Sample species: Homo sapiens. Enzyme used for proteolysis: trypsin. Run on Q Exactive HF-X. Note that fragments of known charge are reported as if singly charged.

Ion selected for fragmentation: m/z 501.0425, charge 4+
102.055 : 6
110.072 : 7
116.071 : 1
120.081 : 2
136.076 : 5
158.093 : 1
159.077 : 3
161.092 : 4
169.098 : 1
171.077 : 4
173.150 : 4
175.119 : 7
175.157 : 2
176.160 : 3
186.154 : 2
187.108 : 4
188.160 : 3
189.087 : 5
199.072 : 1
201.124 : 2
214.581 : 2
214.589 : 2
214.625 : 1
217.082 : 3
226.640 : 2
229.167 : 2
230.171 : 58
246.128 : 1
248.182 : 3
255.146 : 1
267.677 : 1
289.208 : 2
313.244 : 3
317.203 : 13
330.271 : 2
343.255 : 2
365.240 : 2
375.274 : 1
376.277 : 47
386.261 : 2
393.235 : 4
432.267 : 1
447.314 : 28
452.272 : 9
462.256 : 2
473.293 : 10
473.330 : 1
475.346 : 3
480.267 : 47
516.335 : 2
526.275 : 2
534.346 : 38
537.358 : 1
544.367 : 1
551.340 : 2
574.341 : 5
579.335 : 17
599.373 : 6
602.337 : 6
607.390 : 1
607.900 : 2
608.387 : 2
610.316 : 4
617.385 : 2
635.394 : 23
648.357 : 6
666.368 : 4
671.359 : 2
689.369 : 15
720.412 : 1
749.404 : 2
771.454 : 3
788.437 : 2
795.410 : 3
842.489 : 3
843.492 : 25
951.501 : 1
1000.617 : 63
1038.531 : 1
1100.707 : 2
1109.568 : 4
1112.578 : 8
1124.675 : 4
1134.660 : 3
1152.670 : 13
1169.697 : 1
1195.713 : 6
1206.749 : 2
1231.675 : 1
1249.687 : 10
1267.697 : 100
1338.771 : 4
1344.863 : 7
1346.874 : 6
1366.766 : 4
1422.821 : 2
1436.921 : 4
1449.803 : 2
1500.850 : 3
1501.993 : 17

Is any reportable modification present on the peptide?
Yes, it carries a TMT 6/10/11-plex tag on the N-terminus, a TMT 6/10/11-plex tag on K6 and a TMT 6/10/11-plex tag on K12.

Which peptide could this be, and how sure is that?
(tmt)-SYVSEK(tmt)DVTSAK(tmt) (confident)

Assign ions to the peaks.
1267.697 = b7 | 230.171 = intact tag | 376.277 = y1 | 480.267 = b2 | 534.346 = y3 | 447.314 = y2 | 635.394 = y4 | 579.335 = b3 | 689.369 = internal SEK(tmt)D | 1152.670 = b6 | 317.203 = b1 | 1249.687 = b7-H2O | 473.293 = internal K(tmt)D | 452.272 = a2 | 602.337 = internal EK(tmt)D | 648.357 = b4-H2O | 102.055 = imm E | 574.341 = internal SEK(tmt) | 189.087 = internal TS | 136.076 = imm Y | 1124.675 = a6 | 1366.766 = b8 | 187.108 = internal VS | 161.092 = internal TS-CO | 666.368 = b4 | 1338.771 = a8 | 171.077 = internal TS-H2O | 217.082 = internal SE | 1134.660 = b6-H2O | 159.077 = internal SA | 795.410 = b5 | 617.385 = y4-H2O | 289.208 = a1 | 1422.821 = y9 | 551.340 = a3 | 1449.803 = b9-H2O | 1206.749 = y7 | 201.124 = internal VT | 516.335 = y3-H2O | 462.256 = b2-H2O | 169.098 = internal VS-H2O | 267.677 = y3 2+ | 199.072 = internal SE-H2O